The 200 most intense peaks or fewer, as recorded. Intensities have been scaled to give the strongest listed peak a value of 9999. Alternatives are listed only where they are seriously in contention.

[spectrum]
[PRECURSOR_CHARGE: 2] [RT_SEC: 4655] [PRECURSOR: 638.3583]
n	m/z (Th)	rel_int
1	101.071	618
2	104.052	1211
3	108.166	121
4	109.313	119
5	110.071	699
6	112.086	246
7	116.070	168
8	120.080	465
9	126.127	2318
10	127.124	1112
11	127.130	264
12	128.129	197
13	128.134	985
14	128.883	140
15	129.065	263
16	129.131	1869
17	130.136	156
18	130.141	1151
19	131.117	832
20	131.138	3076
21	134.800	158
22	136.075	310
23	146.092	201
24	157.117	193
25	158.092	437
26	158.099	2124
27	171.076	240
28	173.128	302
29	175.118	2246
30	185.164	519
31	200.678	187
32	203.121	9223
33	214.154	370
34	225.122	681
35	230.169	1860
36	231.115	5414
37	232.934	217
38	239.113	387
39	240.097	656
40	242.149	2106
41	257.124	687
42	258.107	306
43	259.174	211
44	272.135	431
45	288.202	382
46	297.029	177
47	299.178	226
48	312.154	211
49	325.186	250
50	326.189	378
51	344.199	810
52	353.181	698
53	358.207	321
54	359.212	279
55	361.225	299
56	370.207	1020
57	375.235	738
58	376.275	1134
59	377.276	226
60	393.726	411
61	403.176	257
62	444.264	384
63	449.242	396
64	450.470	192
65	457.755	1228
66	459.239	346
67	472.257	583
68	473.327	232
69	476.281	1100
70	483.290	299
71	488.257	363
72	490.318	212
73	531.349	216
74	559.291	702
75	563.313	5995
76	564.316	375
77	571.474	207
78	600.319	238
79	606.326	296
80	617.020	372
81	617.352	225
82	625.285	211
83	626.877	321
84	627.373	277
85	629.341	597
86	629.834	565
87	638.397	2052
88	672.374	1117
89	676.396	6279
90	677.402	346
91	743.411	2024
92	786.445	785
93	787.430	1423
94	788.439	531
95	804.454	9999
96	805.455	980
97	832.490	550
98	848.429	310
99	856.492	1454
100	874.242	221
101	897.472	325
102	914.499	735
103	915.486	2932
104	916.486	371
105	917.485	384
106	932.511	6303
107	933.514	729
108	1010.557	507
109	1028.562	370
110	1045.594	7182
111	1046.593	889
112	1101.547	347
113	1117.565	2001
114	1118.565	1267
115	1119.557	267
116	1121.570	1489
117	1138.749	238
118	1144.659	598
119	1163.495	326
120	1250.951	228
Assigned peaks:
| m/z | ion |
|---|---|
| 175.118 | y(1) |
| 288.202 | y(2) |
| 375.235 | y(3) |
| 476.281 | y(4) |
| 563.313 | y(5) |
| 676.396 | y(6) |
| 804.454 | y(7) |
| 932.511 | y(8) |
| 1045.594 | y(9) |
| 1144.659 | y(10) |
| 231.115 | b(2) |
| 344.199 | b(3) |
| 472.257 | b(4) |
| 600.319 | b(5) |
| 158.092 | y(1)-NH3 |
| 358.207 | y(3)-NH3 |
| 786.445 | y(7)-H2O |
| 787.430 | y(7)-NH3 |
| 393.726 | y(7)-H2O²⁺ |
| 914.499 | y(8)-H2O |
| 915.486 | y(8)-NH3 |
| 457.755 | y(8)-H2O²⁺ |
| 1028.562 | y(9)-NH3 |
| 326.189 | b(3)-H2O |
| 203.121 | a(2) |
| 444.264 | a(4) |
| 214.154 | LQ-CO internal |
| 242.149 | LQ internal |
| 257.124 | QQ internal |
| 370.207 | LQQ internal |
| 483.290 | LQQI internal |
| 101.071 | imm Q |
| 104.052 | imm M |
| 112.086 | imm R-NH3 |
| 126.127 | reporter ion |
| 127.124 | reporter ion |
| 127.130 | reporter ion |
| 128.129 | reporter ion |
| 128.134 | reporter ion |
| 129.131 | reporter ion |
| 130.136 | reporter ion |
| 130.141 | reporter ion |
| 131.138 | reporter ion |
| 564.316 | y(5) isotope |
| 677.402 | y(6) isotope |
| 788.439 | y(7)-NH3 isotope |
| 805.455 | y(7) isotope |
| 916.486 | y(8)-NH3 isotope |
| 917.485 | y(8)-NH3 2nd isotope |
| 933.514 | y(8) isotope |
| 1046.593 | y(9) isotope |
Assignment: MVLQQISTSLR (prob. 99%)
Modified residues: none
Formula: C54H98N16O17S
Calculated mass: 1274.7017 Da
Error: +0.3 ppm
Matched intensity: 71%
Cleavages seen: 10 of 10
Protein: medium-chain acyl-CoA ligase (ACSM1, A0ABI7Z394)
Organism: Felis catus

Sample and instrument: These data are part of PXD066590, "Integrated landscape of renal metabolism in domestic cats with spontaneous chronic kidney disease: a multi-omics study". Taxon: Felis catus. Recorded for this sample: material: kidney cortex. Enzyme: trypsin. Data acquired on Orbitrap Fusion Lumos.